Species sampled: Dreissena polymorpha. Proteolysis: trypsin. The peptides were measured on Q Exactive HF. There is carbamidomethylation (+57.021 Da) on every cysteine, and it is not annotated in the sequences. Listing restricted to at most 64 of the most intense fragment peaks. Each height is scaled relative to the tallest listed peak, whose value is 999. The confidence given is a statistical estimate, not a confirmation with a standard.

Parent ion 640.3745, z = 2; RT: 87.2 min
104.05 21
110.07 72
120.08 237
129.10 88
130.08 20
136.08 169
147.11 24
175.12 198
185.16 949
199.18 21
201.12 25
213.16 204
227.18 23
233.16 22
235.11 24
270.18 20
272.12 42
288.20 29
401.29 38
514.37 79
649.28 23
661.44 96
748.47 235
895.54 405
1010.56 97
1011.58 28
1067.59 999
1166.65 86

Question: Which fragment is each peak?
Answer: 175.12 [y1] | 288.20 [y2] | 401.29 [y3] | 514.37 [y4] | 661.44 [y5] | 748.47 [y6] | 895.54 [y7] | 1010.56 [y8] | 1067.59 [y9] | 1166.65 [y10] | 213.16 [b2] | 270.18 [b3] | 185.16 [a2] | 199.18 [int. LL-CO] | 227.18 [int. LL] | 235.11 [int. FS] | 272.12 [int. VGD] | 120.08 [imm(F)]

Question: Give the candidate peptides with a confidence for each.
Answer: LVGDFSFLLIR, very strong, 99%